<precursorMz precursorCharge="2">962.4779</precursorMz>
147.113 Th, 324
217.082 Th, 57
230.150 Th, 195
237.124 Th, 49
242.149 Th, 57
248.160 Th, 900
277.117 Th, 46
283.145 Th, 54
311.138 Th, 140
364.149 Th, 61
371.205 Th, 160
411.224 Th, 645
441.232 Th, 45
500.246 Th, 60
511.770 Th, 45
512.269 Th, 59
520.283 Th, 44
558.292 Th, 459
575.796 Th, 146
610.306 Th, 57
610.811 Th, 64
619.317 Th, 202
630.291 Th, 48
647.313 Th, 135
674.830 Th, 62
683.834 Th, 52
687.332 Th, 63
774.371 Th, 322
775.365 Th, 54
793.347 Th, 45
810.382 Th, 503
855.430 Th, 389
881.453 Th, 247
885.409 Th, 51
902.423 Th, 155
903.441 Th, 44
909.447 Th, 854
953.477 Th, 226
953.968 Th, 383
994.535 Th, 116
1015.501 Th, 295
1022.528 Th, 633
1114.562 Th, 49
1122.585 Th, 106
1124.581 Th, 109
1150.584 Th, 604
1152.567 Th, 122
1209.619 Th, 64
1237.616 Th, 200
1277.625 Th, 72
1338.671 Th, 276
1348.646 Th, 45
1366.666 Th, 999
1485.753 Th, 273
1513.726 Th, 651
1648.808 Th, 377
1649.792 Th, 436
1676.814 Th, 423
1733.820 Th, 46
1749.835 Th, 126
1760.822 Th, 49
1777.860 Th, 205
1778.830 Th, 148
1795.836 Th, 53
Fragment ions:
y1 +K: 147.113
y2 +T: 248.160
y3 +Y: 411.224
y4 +F: 558.292
y5 +E: 687.332
y6 +S: 774.371
y7 +Q: 902.423
y8 +L: 1015.501
y9 +V: 1114.562
y10 +Y: 1277.625
y13^2+ +REF: 855.430
b3 +VDR: 371.205
b4 +E: 500.246
b5 +F: 647.313
b6 +Y: 810.382
b7 +V: 909.447
b8 +L: 1022.528
b8^2+: 511.770
b9 +Q: 1150.584
b9^2+: 575.796
b10 +S: 1237.616
b10^2+: 619.317
b11 +E: 1366.666
b11^2+: 683.834
b12 +F: 1513.726
b13 +Y: 1676.814
b14 +T: 1777.860
y2-H2O: 230.150
y7-NH3: 885.409
b5-NH3: 630.291
b6-NH3: 793.347
b10-H2O^2+: 610.306
b10-NH3^2+: 610.811
b11-H2O: 1348.646
b11-H2O^2+: 674.830
b14-NH3: 1760.822
a7: 881.453
a8: 994.535
a10: 1209.619
a11: 1338.671
a13: 1648.808
parent-H2O^2+: 953.477
parent-NH3^2+: 953.968
internal SE: 217.082
internal LQ: 242.149
internal EF: 277.117
internal FY-CO: 283.145
internal FY: 311.138
internal SEF: 364.149
Suggested sequence: VDREFYVLQSEFYTK
Assignment confidence: almost certain
Monoisotopic mass: 1922.9414 Da
Bonds covered: 13 of 14
Measured neutral mass: 1922.941 Da

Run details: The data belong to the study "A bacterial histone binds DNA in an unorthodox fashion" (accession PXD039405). Protease for the digest: trypsin. Tandem mass spectra were obtained by HCD.